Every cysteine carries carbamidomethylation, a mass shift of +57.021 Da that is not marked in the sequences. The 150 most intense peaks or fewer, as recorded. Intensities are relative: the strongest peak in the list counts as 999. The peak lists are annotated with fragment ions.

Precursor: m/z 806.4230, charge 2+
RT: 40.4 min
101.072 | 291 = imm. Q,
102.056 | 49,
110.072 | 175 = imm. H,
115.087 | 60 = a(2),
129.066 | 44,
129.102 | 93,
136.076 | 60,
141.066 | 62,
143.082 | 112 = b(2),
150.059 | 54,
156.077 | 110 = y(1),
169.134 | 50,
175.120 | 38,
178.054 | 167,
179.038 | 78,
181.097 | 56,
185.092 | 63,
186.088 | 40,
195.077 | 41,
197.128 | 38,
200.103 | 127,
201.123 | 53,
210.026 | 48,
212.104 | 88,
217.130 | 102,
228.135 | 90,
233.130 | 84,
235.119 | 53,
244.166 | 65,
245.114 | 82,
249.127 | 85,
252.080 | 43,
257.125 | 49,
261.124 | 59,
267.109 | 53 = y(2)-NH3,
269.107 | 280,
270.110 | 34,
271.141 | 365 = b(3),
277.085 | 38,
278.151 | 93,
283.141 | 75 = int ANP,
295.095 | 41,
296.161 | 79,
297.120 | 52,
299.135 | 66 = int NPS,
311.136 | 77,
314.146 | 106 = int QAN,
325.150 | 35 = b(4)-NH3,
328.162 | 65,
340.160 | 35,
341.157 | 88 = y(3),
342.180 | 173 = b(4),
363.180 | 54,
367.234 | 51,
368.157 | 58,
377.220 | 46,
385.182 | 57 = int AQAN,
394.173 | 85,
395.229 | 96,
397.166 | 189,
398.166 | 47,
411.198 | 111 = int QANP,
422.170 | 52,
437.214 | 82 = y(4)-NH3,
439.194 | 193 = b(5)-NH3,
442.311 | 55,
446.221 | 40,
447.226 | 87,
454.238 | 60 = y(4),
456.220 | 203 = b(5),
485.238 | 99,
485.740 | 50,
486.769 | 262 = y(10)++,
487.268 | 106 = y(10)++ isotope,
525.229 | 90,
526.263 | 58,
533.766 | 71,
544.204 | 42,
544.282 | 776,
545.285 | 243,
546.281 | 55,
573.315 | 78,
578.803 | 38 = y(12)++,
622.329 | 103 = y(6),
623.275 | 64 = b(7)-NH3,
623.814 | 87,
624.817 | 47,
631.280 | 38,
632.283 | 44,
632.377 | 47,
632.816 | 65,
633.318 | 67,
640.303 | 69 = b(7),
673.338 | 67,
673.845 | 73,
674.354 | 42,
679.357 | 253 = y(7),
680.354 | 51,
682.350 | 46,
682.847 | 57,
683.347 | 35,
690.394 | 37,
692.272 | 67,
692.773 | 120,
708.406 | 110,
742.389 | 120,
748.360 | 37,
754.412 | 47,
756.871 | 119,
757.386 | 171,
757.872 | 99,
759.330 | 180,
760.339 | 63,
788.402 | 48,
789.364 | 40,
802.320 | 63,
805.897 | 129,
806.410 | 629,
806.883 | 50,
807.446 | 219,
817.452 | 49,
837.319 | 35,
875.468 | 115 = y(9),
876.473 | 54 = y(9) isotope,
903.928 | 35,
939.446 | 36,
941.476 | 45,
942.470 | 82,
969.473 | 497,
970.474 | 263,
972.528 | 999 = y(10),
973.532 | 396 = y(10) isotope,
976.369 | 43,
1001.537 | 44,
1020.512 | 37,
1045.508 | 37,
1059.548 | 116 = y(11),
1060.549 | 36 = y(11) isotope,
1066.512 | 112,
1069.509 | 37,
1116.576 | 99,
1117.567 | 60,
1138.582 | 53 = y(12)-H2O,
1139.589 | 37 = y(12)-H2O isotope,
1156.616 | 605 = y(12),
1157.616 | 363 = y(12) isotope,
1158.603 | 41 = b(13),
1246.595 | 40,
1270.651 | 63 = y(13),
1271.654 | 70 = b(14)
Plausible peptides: {"AAQANPSPPVGPALGQH": "99%"}
Formula: C70H110N22O22; Precursor mass error: +9.3 ppm; Share of listed intensity explained: 39%; Cleavages seen: 12 of 16; Residues whose order the peaks leave open: P9-V10, P12-A13, G15-Q16

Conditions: The protease here was trypsin. MS instrument: Q Exactive | fragmentation: HCD.